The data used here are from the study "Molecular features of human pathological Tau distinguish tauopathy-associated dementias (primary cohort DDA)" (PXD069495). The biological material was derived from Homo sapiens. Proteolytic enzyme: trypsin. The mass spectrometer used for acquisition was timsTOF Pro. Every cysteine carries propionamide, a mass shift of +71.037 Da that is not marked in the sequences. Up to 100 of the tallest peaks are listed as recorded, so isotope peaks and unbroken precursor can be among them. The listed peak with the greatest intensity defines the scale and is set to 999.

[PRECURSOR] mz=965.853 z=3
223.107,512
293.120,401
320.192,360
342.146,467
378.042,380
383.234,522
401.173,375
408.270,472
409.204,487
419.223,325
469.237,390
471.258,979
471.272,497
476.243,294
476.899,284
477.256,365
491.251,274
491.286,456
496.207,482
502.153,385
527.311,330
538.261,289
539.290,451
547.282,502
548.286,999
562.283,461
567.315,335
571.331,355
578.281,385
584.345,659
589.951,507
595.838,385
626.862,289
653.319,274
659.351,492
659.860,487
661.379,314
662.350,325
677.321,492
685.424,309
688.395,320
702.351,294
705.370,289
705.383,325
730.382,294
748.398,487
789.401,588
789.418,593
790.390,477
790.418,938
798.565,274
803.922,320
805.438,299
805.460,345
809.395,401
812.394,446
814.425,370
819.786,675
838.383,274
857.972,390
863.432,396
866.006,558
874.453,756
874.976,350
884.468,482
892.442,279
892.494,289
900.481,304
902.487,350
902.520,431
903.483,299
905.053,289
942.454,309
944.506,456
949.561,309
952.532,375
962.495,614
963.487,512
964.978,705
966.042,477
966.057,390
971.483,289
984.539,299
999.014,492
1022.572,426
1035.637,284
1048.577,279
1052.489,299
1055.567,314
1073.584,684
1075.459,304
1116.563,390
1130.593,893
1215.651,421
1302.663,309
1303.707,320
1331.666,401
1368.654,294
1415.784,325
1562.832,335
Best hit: VGATAAVYSAAILEYLTAEVLELAGNASK, 90%
Matched intensity: 17% | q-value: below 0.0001
Explained peaks: 419.223 = y4, 476.243 = y5, 547.282 = y6, 789.418 = y8, 902.487 = y9, 1130.593 = y11, 1302.663 = y13, 1415.784 = y14, 471.258 = b6, 962.495 = b11, 884.468 = y9-18, 984.539 = y10-17, 1073.584 = y21-17^2, 903.483 = y9 iso1